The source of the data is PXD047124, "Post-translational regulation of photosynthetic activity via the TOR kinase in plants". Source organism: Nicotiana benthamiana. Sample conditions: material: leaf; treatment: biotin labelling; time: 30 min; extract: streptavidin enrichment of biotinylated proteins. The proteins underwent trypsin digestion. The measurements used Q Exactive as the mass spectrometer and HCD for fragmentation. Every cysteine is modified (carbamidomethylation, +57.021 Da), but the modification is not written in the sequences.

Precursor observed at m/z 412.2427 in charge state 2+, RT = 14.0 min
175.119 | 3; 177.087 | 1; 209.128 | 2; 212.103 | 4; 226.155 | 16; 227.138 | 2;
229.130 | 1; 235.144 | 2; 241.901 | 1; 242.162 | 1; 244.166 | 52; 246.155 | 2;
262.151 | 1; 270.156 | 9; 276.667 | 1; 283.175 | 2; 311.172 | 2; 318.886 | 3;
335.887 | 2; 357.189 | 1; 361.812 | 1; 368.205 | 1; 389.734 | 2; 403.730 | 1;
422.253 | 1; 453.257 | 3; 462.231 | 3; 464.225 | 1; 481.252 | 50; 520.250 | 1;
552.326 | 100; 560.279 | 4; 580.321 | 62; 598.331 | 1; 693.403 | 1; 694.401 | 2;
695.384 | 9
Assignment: [+42.0106]-ARPNVPK (very likely, 95%)
Theoretical neutral mass: 822.4712 Da
Precursor error: -0.4 ppm
Intensity explained: 86%
Cleavages seen: 3 of 6
Neutral mass: 822.471 Da
Assigned peaks:
175.119 | 3 "?"; 177.087 | 1 "?"; 209.128 | 2 "?"; 212.103 | 4 "PN internal"; 226.155 | 16 "y2-H2O"; 227.138 | 2 "y2-NH3";
229.130 | 1 "?"; 235.144 | 2 "?"; 241.901 | 1 "?"; 242.162 | 1 "a2"; 244.166 | 52 "y2"; 246.155 | 2 "?";
262.151 | 1 "?"; 270.156 | 9 "b2"; 276.667 | 1 "?"; 283.175 | 2 "?"; 311.172 | 2 "PNV internal"; 318.886 | 3 "?";
335.887 | 2 "?"; 357.189 | 1 "?"; 361.812 | 1 "?"; 368.205 | 1 "RPN internal"; 389.734 | 2 "?"; 403.730 | 1 "precursor-NH3++";
422.253 | 1 "?"; 453.257 | 3 "a4"; 462.231 | 3 "?"; 464.225 | 1 "b4-NH3"; 481.252 | 50 "b4"; 520.250 | 1 "?";
552.326 | 100 "a5"; 560.279 | 4 "?"; 580.321 | 62 "b5"; 598.331 | 1 "?"; 693.403 | 1 "y6-NH3"; 694.401 | 2 "?";
695.384 | 9 "?"